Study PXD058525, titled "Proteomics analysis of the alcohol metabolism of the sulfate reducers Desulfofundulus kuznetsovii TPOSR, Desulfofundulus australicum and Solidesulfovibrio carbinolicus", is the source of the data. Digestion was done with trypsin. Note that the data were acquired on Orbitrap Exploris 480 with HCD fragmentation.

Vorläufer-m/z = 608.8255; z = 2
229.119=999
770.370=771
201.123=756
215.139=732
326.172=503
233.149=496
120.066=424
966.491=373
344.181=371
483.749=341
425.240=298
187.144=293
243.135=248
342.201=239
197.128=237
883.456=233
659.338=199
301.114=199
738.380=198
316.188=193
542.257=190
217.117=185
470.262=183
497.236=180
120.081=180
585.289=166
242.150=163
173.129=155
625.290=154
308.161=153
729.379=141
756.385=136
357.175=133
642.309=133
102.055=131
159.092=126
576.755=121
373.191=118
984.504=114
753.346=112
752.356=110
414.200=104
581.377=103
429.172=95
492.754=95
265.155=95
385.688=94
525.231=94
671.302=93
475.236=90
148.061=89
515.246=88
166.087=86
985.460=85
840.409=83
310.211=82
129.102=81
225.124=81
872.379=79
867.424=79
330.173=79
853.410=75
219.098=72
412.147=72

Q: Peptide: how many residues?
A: The peptide has 11 residues.

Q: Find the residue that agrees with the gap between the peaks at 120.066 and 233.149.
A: Spacing 113.083 -> leucine or isoleucine (L/I), residue mass 113.084.

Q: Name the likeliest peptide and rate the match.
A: VELQDGQITLT
Reliability: confident, 99%
Also possible: none

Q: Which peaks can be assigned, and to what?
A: 120.066 -> y1, 233.149 -> y2, 229.119 -> b2, 342.201 -> b3, 470.262 -> b4, 585.289 -> b5, 642.309 -> b6, 770.370 -> b7, 883.456 -> b8, 984.504 -> b9, 102.055 -> y1-H2O, 215.139 -> y2-H2O, 316.188 -> y3-H2O, 729.379 -> y7-H2O, 625.290 -> b6-NH3, 752.356 -> b7-H2O, 753.346 -> b7-NH3, 966.491 -> b9-H2O, 201.123 -> a2, 225.124 -> EL-H2O internal, 242.150 -> LQ internal, 243.135 -> EL internal, 301.114 -> QDG internal, 357.175 -> LQD internal, 414.200 -> LQDG internal, 429.172 -> QDGQ internal

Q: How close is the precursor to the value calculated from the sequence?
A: Compared with the calculated m/z (608.8246), the error amounts to +1.4 ppm.